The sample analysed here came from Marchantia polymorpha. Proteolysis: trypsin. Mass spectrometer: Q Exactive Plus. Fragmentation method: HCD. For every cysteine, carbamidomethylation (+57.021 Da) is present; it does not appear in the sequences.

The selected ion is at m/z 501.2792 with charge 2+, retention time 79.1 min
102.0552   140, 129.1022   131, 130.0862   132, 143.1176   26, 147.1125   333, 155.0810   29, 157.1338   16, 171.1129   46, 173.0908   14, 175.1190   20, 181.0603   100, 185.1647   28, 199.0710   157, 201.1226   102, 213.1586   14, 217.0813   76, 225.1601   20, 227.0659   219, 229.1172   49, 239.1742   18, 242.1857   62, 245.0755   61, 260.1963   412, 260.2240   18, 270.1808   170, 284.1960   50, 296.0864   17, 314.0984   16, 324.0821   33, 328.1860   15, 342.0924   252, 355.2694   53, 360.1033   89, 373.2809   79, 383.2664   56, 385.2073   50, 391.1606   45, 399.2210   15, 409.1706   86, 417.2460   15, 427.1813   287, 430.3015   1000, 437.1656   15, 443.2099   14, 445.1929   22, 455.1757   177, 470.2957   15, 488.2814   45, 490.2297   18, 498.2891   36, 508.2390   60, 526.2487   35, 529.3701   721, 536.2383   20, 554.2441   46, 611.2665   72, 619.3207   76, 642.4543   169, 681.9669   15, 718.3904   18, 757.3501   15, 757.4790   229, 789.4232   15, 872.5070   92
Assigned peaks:
147.1125: y1
260.1963: y2
373.2809: y3
430.3015: y4
529.3701: y5
642.4543: y6
757.4790: y7
872.5070: y8
245.0755: b2
360.1033: b3
129.1022: y1-H2O
130.0862: y1-NH3
242.1857: y2-H2O
355.2694: y3-H2O
227.0659: b2-H2O
342.0924: b3-H2O
455.1757: b4-H2O
554.2441: b5-H2O
611.2665: b6-H2O
102.0552: a1
217.0813: a2
143.1176: int(GL-CO)
171.1129: int(GL)
185.1647: int(LV-CO)
201.1226: int(DL-CO)
213.1586: int(LV)
229.1172: int(DL)
270.1808: int(LVG)
284.1960: int(GLL)
328.1860: int(DLV)
383.2664: int(LVGL)
385.2073: int(DLVG)
Putative peptide: EDDLVGLLK [very high, 99%]
Mods: none
Formula: C44H76N10O16
Intensity explained: 80%
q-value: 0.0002
Taxon: Marchantia polymorpha
Order not fixed by the main ion series: none
Apparently also in the isolation window: IAEEAGAAAVMALER/3 at m/z 501.26, with y1 175.1190, y3 417.2460, b4 443.2099, y4 488.2814, y5 619.3207, y6 718.3904, y7 789.4232